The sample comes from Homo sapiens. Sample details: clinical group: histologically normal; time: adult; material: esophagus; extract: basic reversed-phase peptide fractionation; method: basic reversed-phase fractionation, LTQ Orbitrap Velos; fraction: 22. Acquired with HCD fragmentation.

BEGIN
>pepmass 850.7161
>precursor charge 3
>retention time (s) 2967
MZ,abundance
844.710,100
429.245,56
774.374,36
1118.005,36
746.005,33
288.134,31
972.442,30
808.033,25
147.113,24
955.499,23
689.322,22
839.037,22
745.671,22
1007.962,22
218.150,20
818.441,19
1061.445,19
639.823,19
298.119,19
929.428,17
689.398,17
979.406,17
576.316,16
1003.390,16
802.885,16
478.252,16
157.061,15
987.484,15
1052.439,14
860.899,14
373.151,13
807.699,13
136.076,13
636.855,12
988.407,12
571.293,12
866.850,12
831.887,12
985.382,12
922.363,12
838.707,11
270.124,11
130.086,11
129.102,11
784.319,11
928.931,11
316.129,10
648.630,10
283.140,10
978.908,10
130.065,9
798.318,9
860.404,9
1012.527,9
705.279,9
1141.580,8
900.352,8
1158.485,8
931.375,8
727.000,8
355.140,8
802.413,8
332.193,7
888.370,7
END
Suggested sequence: EWGYASHN[Deamidated]GPDHWHELFPNAKG (90%)
Modified residues: deamidation on N8; Formula: C117H152N32O34; Monoisotopic mass: 2549.1149 Da; Error: +4.5 ppm; Protein: Carbonic anhydrase 3 (CA3, P07451)
Peak labels: 136.076 is imm Y, 283.140 is internal PNA, 288.134 is a2, 298.119 is b2-H2O, 316.129 is b2, 355.140 is b3-H2O, 373.151 is b3, 745.671 is y20^3, 746.005 is y20^3+i, 774.374 is y13^2, 802.885 is y14^2, 807.699 is y21^3, 808.033 is y21^3+i, 844.710 is precursor-H2O^3, 860.404 is y15^2, 860.899 is y15^2+i, 928.931 is y16^2, 929.428 is y16^2+i, 972.442 is y17^2, 985.382 is b9-H2O, 1003.390 is b9, 1007.962 is y18^2, 1012.527 is y9, 1118.005 is y20^2